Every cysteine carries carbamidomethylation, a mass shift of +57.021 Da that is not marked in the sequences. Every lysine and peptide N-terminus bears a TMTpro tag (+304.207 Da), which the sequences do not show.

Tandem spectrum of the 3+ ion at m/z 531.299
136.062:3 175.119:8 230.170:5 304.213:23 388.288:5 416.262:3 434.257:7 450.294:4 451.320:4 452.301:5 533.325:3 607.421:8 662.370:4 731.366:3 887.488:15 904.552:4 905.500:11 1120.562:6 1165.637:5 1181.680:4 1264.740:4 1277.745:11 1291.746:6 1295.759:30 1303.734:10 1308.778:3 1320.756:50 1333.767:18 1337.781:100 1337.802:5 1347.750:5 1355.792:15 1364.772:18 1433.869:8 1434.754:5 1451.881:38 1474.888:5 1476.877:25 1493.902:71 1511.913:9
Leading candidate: ERS(+79.97)LDKR
Est. probability: 90%
Modifications: phosphorylation on S3 | Chemical formula: C52[13C]14H117N16[15N]4O22P | Explained intensity: 12% | Bonds covered: 3 of 6 | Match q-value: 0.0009 | Protein: Membrane-associated guanylate kinase, WW and PDZ domain-containing protein 1 (Magi1, Q6RHR9) | Species: Mus musculus | Precursor neutral mass: 1590.875 Da
Annotation:
ion	m/z
y1	175.119
y2^2	304.213
b1	434.257
y2	607.421
b5-H3PO4	887.488
y5-H3PO4	904.552

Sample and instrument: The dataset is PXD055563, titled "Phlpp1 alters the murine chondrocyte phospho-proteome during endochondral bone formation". The sample originates from Mus musculus. Conditions of this sample: material: chondrocytes; extract: phosphopeptide enriched (Fe-NTA); fraction: 07. For digestion, trypsin was used. The mass spectrometer used for acquisition was Orbitrap Fusion Lumos.